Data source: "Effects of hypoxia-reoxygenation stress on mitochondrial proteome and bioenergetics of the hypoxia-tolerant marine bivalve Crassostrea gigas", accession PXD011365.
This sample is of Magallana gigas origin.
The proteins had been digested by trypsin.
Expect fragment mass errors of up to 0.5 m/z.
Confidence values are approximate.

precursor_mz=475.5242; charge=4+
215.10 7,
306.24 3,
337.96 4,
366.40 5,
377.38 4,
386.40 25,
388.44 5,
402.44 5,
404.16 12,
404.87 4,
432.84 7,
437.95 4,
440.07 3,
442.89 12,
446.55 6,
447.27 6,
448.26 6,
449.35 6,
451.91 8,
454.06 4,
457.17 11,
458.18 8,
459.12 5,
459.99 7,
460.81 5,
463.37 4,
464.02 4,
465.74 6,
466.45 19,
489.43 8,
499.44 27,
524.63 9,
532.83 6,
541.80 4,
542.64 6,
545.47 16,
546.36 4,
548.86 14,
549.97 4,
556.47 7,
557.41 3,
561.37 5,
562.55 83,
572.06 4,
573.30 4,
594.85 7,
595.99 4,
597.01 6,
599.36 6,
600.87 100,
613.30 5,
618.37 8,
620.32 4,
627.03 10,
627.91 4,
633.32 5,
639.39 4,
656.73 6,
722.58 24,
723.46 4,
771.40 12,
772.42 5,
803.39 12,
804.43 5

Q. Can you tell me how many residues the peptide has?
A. It contains 17 residues.

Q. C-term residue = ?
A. Lysine, K.

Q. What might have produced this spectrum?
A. VDLKPSYVIIPHGGIYK
Probability: 99%

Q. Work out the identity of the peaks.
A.
y7: 771.40
y7++: 386.40
y10++: 548.86
y13++: 722.58
y15+++: 562.55
y16+++: 600.87
b2: 215.10
b7: 803.39
b8++: 451.91
y8++ or b8-H2O++: 442.89
y9++ or b9-H2O++: 499.44
y14+++ or b15-H2O+++: 524.63
y7 13C: 772.42
b7 13C: 804.43

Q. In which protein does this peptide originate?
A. Vacuolar protein sorting-associated protein 13A (A0A8W8NVU0), residues 635 to 651 (shared; other genes: 3).

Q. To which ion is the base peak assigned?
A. The identity of the m/z 600.87 peak is y16+++: the last 16 residues (DLKPSYVIIPHGGIYK), charge 3+.

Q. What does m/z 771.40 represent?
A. The ion at m/z 771.40 is y7, corresponding to the last 7 residues (PHGGIYK), charge 1+.